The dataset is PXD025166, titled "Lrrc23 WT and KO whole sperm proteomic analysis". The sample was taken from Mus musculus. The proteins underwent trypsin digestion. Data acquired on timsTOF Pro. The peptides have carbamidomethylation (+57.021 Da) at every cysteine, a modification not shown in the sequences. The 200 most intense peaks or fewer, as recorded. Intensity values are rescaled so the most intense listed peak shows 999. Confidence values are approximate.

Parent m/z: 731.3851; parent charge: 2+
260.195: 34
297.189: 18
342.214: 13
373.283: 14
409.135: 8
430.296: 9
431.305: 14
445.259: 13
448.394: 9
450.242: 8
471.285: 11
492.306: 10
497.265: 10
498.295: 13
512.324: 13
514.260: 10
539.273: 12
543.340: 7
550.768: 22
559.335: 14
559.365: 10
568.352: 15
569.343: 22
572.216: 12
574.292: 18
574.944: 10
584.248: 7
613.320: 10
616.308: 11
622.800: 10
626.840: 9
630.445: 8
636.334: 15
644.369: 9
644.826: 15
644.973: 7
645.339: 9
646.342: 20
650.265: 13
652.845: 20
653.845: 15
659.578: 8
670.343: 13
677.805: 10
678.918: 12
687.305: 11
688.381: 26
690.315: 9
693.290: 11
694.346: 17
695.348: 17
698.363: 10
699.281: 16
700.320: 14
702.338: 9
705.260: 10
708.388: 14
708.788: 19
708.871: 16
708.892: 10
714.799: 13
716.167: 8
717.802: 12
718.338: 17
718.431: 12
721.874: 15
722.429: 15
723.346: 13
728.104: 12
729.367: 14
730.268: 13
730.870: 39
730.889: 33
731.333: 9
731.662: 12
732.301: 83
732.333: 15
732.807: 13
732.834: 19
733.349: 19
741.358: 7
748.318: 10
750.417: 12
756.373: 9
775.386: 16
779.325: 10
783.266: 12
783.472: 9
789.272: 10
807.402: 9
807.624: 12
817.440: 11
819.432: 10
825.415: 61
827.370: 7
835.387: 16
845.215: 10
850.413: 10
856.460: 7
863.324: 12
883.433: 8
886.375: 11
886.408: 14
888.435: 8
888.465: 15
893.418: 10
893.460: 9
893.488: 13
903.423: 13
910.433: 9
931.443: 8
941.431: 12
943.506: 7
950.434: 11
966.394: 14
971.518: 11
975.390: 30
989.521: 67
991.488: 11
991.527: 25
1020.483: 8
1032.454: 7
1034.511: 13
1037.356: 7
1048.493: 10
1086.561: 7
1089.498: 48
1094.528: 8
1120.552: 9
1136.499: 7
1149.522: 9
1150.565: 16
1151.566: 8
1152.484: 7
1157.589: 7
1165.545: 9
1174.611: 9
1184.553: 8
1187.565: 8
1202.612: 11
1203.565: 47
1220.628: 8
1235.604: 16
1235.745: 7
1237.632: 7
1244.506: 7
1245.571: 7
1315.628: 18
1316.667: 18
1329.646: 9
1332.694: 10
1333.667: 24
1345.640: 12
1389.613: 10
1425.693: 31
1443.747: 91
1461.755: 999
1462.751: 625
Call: KVNMTAEEEGLLK, 0.90
PTMs: none | Theoretical neutral mass: 1460.7545 Da | Explained intensity: 51% | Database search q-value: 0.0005 | Source protein: L-lactate dehydrogenase C chain (Ldhc, P00342) | Residues: 305-317 | Specificity: one end was not made by the enzyme | Order taken from the database: V2-N3, L12-K13
Annotated peaks: 1461.76 [precursor+], 1462.75 [precursor+ M+1], 989.52 [y9+], 1089.50 [b10+], 260.20 [y2+], 688.38 [y6+], 1333.67 [y12+], 574.29 [b5+], 888.47 [y8+], 559.34 [y5+], 886.41 [b8-NH3+], 373.28 [y3+], 903.42 [b8+], 342.21 [b3+], 971.52 [y9-H2O+], 817.44 [y7+], 645.34 [b6+], 430.30 [y4+], 756.37 [b7-H2O+], 1120.55 [y10+], 1184.55 [b11-H2O+], 1032.45 [b9+]